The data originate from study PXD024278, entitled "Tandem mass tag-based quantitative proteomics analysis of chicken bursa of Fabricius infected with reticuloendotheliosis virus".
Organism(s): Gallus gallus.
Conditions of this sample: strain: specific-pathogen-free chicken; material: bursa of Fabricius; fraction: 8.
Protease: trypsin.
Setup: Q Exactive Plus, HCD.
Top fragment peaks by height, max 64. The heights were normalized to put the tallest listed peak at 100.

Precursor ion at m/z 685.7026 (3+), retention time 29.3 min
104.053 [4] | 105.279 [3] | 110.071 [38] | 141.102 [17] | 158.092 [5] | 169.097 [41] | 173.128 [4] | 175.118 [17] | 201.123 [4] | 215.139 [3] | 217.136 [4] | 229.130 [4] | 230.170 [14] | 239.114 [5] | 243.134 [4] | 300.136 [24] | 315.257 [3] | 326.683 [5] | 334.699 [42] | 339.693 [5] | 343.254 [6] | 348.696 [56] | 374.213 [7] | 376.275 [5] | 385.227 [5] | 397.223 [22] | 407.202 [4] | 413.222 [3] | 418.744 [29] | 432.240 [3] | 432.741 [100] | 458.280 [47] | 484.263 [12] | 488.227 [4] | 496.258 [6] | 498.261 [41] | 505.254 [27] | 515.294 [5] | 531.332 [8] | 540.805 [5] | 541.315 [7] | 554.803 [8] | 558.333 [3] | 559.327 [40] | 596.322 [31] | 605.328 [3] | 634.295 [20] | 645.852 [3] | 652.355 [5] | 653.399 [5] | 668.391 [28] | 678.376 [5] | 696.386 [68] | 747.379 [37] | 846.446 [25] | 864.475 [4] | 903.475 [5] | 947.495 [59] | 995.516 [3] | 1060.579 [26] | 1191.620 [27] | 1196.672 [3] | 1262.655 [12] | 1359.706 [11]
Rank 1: (tmt)-LDTHPAMITVLEMGAAR 0.99
Modifications: a TMT 6/10/11-plex tag on the N-terminus
Chemical formula: C86[13C]4H152N23[15N]O26S2
Intensity explained: 84%
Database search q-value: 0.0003
Matched peaks:
imm M	104.053
imm H	110.071
internal-PA-CO	141.102
y1-NH3	158.092
internal-PA	169.097
internal-TV-CO	173.128
y1	175.118
internal-TV	201.123
internal-IT	215.139
y2-NH3	229.130
intact tag	230.170
internal-TH	239.114
internal-LE	243.134
internal-PAM	300.136
a1	315.257
b4-H2O^2	339.693
b1	343.254
b4^2	348.696
y4	374.213
b5^2	397.223
internal-THPA	407.202
internal-PAMI	413.222
b6^2	432.741
b2	458.280
y5-NH3	488.227
b7^2	498.261
y5	505.254
a3	531.332
b3-H2O	541.315
b8^2	554.803
b3	559.327
b9^2	605.328
y6	634.295
b10-H2O^2	645.852
a4	668.391
b4-H2O	678.376
b4	696.386
y7	747.379
y8	846.446
b6	864.475
y9	947.495
b7	995.516
y10	1060.579
y11	1191.620
y12	1262.655
y13	1359.706